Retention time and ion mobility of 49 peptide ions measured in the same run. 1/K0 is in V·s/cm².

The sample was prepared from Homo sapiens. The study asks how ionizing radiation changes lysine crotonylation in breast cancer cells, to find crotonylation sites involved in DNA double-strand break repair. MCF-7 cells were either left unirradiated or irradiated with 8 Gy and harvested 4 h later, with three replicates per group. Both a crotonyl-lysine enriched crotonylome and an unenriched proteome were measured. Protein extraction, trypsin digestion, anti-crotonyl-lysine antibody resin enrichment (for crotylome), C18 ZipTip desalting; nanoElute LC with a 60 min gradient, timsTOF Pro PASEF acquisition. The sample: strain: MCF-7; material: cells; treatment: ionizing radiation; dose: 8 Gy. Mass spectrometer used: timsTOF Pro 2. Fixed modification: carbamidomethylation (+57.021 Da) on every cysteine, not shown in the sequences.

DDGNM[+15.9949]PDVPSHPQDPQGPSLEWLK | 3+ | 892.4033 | 49.9 min | 0.956
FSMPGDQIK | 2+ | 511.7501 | 25.7 min | 0.859
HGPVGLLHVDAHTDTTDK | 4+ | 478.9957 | 13.8 min | 0.810
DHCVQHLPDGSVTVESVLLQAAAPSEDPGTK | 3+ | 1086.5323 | 61.1 min | 1.086
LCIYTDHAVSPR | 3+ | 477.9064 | 19.0 min | 0.832
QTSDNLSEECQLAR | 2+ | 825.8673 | 16.2 min | 1.048
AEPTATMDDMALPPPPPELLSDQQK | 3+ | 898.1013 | 67.4 min | 1.018
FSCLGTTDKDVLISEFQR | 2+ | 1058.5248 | 50.7 min | 1.205
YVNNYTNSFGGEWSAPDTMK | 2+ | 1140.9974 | 48.3 min | 1.232
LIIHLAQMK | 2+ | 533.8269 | 28.1 min | 0.916
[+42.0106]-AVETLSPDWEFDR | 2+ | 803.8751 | 71.6 min | 1.060
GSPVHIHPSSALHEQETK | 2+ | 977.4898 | 7.0 min | 1.166
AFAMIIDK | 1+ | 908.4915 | 34.3 min | 1.113
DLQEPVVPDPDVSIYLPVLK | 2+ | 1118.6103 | 82.9 min | 1.258
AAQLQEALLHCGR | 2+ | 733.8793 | 23.6 min | 1.049
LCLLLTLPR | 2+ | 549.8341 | 64.6 min | 0.894
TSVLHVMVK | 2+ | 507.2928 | 15.9 min | 0.866
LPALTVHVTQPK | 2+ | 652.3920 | 27.0 min | 1.022
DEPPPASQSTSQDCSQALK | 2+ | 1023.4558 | 11.5 min | 1.168
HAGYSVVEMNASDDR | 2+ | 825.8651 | 14.8 min | 1.068
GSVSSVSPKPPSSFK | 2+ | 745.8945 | 14.3 min | 1.074
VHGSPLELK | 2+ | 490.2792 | 9.5 min | 0.840
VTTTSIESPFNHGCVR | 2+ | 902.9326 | 24.8 min | 1.147
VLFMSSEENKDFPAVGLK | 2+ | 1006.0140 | 53.8 min | 1.267
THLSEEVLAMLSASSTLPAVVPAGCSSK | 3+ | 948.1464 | 79.1 min | 1.014
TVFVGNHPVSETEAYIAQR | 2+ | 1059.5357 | 35.7 min | 1.212
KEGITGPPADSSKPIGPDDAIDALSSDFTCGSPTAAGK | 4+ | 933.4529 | 58.1 min | 0.959
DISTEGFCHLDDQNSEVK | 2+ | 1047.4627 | 32.2 min | 1.198
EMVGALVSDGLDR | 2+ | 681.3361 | 43.1 min | 0.990
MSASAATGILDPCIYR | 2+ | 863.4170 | 52.0 min | 1.101
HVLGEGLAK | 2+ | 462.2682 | 8.4 min | 0.858
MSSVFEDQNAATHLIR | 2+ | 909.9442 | 38.1 min | 1.162
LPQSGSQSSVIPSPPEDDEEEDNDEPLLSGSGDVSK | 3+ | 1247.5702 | 53.5 min | 1.116
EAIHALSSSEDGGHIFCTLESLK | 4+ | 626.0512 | 53.4 min | 0.898
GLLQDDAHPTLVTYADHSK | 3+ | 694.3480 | 30.9 min | 0.972
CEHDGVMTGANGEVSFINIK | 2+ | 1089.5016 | 43.9 min | 1.212
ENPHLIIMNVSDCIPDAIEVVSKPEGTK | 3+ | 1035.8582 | 71.0 min | 1.238
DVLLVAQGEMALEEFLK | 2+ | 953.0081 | 88.6 min | 1.185
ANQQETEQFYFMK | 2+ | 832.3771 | 38.1 min | 1.096
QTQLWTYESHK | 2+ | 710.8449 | 15.6 min | 1.005
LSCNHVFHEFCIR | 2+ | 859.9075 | 26.3 min | 1.123
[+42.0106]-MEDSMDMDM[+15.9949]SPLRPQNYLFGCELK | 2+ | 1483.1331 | 77.8 min | 1.359
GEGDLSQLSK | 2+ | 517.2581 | 11.7 min | 0.844
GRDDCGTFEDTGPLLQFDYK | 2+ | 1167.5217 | 55.9 min | 1.259
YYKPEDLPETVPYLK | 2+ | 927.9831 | 46.4 min | 1.139
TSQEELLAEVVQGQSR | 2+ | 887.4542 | 50.0 min | 1.096
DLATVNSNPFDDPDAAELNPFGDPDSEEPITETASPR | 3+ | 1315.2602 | 79.1 min | 1.132
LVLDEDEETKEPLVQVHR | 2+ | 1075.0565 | 31.7 min | 1.231
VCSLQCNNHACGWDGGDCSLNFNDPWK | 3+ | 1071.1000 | 51.2 min | 1.042